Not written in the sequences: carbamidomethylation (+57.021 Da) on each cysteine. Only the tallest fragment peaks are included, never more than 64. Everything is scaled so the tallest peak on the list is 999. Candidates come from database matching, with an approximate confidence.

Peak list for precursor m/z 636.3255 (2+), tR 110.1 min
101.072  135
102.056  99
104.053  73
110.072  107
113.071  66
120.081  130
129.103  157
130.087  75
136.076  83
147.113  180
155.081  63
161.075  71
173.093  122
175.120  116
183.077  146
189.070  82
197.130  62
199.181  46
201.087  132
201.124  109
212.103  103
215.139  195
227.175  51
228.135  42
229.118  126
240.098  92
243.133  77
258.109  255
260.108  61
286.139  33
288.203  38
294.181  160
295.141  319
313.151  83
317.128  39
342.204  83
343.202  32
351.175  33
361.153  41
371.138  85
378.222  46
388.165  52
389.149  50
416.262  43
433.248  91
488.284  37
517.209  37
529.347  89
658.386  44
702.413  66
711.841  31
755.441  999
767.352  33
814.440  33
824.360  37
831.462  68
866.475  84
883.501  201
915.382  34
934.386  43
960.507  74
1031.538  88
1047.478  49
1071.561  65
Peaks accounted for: imm. Q at 101.072, a1 at 102.056, imm. M at 104.053, internal GM-CO at 161.075, a2 at 173.093, y1 at 175.120, b2-H2O at 183.077, internal GM at 189.070, b2 at 201.087, internal Q(+0.98)L-CO at 215.139, b3-H2O at 240.098, internal Q(+0.98)L at 243.133, b3 at 258.109, internal MQ at 260.108, y2 at 288.203, internal GMQ at 317.128, a4 at 361.153, b4-H2O at 371.138, y6++ at 378.222, internal AGMQ at 388.165, b4 at 389.149, y3 at 416.262, b5 at 517.209, y4 at 529.347, y5 at 658.386, y6 at 755.441, y7-NH3 at 866.475, y7 at 883.501, y9 at 1071.561
Rank 1: EAGMQPQ(+0.98)LQIR (99%)
Modified residues: deamidation on Q7
Chemical formula: C53H90N16O18S
Monoisotopic mass: 1270.6340 Da
Intensity explained: 56%
Source protein: Hypoxia up-regulated protein 1 (HYOU1, Q9Y4L1)
Location: 252-262
Protein's organism: Homo sapiens

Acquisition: Sampled organism(s): Homo sapiens. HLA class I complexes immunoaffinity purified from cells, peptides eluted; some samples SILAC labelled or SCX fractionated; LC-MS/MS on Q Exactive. Conditions of this sample: material: cells; extract: HLA class I bound peptides (immunoprecipitation); fraction: SCX fraction 1. Fragmentation method: HCD.